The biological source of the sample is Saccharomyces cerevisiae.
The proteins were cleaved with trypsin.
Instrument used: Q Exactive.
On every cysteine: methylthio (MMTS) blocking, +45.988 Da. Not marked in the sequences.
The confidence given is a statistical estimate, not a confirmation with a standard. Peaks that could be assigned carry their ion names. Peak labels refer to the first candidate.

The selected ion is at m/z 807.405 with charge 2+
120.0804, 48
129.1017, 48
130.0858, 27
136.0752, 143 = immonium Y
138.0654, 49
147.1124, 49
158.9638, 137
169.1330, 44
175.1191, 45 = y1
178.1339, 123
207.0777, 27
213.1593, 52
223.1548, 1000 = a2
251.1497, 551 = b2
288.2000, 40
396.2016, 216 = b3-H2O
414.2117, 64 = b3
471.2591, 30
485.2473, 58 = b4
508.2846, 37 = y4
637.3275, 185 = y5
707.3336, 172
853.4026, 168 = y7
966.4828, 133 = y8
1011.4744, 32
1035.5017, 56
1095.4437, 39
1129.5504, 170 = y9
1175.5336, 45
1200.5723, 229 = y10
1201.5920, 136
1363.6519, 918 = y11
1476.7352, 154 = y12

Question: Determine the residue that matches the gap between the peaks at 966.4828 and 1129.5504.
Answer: Observed difference: 163.0676. Matching residue: tyrosine (Y). Residue mass: 163.0633.

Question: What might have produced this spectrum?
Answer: HIYAYLTDEYAVR
Confidence: 0.99
Not ruled out: n/a